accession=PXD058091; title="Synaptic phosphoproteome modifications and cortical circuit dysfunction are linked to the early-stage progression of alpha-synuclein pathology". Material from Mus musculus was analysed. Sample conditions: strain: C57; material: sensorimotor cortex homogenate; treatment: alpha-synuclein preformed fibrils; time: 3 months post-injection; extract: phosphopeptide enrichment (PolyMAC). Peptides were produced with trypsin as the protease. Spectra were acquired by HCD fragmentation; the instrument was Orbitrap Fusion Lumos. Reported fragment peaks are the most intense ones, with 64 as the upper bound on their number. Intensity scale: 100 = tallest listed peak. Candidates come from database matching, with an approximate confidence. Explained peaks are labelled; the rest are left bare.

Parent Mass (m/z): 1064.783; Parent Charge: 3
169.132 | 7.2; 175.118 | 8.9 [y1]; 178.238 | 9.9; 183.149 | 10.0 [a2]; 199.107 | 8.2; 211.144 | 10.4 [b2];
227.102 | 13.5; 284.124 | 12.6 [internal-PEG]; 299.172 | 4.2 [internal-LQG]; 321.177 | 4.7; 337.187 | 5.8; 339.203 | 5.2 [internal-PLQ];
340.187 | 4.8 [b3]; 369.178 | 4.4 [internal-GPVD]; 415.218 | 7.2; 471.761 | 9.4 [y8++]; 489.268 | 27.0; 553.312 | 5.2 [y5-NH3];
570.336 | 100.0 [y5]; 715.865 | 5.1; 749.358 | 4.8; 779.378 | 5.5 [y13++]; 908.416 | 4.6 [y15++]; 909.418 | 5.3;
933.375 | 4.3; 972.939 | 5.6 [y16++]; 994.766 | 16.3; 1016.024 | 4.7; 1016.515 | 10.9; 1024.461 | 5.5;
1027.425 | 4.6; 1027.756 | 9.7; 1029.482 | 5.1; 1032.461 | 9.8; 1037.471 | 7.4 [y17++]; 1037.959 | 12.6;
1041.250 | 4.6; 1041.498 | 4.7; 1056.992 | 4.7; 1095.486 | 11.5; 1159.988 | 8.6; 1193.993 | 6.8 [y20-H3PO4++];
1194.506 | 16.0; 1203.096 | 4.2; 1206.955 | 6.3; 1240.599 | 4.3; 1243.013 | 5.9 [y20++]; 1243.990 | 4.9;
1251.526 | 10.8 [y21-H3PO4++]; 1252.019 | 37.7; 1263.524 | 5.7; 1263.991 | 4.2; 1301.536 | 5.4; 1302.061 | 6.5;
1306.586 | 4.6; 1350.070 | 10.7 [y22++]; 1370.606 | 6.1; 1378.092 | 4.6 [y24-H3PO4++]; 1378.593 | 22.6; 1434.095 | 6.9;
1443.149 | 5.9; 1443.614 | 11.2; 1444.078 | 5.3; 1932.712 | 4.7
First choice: LPEGPVDS[+79.9663]EDEEEEEEEIDRTDPLQGR (90%)
Modifications: phosphorylation on S8 | Monoisotopic mass: 3191.3303 Da | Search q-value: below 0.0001 | Species: Mus musculus | Residues whose order the peaks leave open: L1-P2, G4-P5, V6-D7, S8-D10, E15-D19, R20-D22, P23-G26